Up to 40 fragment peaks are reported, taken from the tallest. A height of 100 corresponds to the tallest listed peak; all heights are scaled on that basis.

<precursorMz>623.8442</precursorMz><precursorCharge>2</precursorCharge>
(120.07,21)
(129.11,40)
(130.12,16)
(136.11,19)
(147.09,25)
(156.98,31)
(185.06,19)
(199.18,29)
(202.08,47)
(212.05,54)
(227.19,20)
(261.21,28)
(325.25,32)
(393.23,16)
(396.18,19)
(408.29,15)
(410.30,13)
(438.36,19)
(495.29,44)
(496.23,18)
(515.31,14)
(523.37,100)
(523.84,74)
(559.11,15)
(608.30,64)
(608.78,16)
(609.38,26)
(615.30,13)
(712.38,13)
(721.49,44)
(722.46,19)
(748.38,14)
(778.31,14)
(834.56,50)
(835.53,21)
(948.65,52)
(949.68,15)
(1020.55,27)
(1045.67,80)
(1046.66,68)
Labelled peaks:
120.07 → Imm-F
129.11 → y1-H2O
147.09 → y1
185.06 → b2-NH3
202.08 → b2
261.21 → y2
396.18 → b4-NH3
408.29 → y3
495.29 → y4
496.23 → y4 13C
523.37 → y9^2
608.30 → y5
721.49 → y6
722.46 → y6 13C
834.56 → y7
835.53 → y7 13C
948.65 → y8
949.68 → y8 13C
1045.67 → y9
Match: SNPNLLLSFNK
Conf.: very high
Lower-ranked matches: none in contention
Mods: none; Chemical formula: C56H91N15O17; Calculated monoisotopic mass: 1245.6717 Da; Intensity explained: 57%; Protein: Iron (Metal) dependent repressor, DtxR family (Nmar_1664, A9A1P5); Residues: 150-160; Organism: Nitrosopumilus maritimus; Observed mass: 1245.674 Da; Order not fixed by the main ion series: S1-N2

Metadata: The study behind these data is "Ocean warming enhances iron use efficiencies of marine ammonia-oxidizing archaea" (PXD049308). Source species: Nitrosopumilus maritimus SCM1. Experimental condition: strain: SCM1; material: whole cells; medium: trace metal clean medium with 1 mM ammonia. Peptides were generated by digestion with trypsin. Instrument | Orbitrap Fusion. Fragments were measured at unit resolution, so match them within 0.5 m/z.